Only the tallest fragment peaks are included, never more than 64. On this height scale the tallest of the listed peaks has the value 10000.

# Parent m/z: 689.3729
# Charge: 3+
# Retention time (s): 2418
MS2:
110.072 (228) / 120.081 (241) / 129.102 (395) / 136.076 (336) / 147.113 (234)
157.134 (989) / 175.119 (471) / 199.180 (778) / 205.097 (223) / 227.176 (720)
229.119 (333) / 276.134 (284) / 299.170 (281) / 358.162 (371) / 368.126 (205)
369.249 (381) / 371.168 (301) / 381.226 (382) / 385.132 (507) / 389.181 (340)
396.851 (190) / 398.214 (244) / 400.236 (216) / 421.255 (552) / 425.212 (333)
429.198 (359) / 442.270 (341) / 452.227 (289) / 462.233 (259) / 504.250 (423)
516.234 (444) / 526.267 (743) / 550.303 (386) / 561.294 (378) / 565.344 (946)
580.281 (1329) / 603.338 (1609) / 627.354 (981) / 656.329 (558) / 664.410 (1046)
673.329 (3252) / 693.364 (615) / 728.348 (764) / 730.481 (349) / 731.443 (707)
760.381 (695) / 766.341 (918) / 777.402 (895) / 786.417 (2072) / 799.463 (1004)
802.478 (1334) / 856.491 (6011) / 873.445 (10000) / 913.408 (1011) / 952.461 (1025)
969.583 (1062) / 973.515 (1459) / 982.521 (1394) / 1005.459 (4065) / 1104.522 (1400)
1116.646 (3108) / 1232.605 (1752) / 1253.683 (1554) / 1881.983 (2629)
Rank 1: ALGQESNIHFIGPVGTGAAVK
Estimated confidence: strong
PTMs: none
Calculated mass: 2065.0956 Da
Share of listed intensity explained: 31%
Bonds covered: 8 of 20
Measured neutral mass: 2065.097 Da
Residues whose order the peaks leave open: A1-L2, G3-I8, P13-V14, G15-V20
What each peak is: 147.113 is y1 +K, 603.338 is y7, 799.463 is y9 +PV, 400.236 is y9²⁺, 856.491 is y10 +G, 969.583 is y11 +I, 1116.646 is y12 +F, 1253.683 is y13 +H, 627.354 is y13²⁺, 1881.983 is y19, 129.102 is y1-H2O, 550.303 is y12-NH3²⁺, 157.134 is a2, 299.170 is LGQ internal, 452.227 is SNIH internal, 110.072 is immonium H, 120.081 is immonium F

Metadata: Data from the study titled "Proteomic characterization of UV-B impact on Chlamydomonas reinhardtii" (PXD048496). organism=Chlamydomonas reinhardtii. Sample details: material: cells, membrane-enriched pellet; treatment: UV-B; time: 16 h; medium: High Salt Medium. Protease for the digest: trypsin. The instrument used was Q Exactive HF.